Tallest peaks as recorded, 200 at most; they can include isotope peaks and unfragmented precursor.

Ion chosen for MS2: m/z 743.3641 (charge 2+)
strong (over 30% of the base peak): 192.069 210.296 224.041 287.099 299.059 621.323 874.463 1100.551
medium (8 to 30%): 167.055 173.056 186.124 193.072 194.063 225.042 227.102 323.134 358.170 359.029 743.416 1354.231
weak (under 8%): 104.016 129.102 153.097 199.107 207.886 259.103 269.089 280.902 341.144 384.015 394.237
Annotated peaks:
y5 621.323
y8 874.463
y10 1100.551
b2 173.056
b3 287.099
y1-H2O 129.102
b3-H2O 269.089
a3 259.103
Possible peptides:
1. GDNVPEPGVPE[Methyl]SFK (outside chance)

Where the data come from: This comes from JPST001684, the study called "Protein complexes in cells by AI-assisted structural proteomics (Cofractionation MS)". Sample: Bacillus subtilis subsp. subtilis str. 168. The sample: strain: 168. Protease used: trypsin. Tandem mass spectra were obtained on Q Exactive.